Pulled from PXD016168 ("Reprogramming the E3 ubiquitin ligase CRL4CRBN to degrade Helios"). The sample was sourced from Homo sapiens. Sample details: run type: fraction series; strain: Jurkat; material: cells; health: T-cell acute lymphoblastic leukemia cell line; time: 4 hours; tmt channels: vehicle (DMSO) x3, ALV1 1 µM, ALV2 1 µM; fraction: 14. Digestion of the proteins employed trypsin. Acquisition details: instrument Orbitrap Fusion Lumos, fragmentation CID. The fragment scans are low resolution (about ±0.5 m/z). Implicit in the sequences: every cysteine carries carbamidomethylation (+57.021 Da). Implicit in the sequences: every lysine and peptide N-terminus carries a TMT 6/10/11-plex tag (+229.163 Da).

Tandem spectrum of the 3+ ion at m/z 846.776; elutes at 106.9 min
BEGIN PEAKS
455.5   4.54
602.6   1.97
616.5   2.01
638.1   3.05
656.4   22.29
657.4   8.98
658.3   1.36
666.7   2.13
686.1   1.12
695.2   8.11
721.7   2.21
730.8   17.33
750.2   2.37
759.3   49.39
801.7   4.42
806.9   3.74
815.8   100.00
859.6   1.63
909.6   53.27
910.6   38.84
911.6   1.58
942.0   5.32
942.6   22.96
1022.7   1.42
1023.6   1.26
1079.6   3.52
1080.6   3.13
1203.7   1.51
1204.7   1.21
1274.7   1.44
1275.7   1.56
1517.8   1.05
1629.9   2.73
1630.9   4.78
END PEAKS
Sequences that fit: {"SSLVNESEGAAGGAGIPGVPGAGAGAR": 0.90}
Share of listed intensity explained: 87%
Cleavages seen: 9 of 26
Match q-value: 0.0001
Taxon: Homo sapiens
Neutral mass: 2537.306 Da
Order taken from the database: S1-V4, N5-E6, S7-A10, P17-V19, P20-R27
Fragment matches: y11++ 455.5; b4 616.5; b11++ 638.1; y8 656.4; y8 isotope 657.4; b13++ 695.2; b14-H2O++ 721.7; b14++ 730.8; b15-H2O++ 750.2; b15++ 759.3; b16++ 815.8; b6 859.6; y11 909.6; y11 isotope 910.6; b19++ 942.0; y12 1022.7; y13 1079.6; b10 1203.7; b10 isotope 1204.7; b11 1274.7; b16 1629.9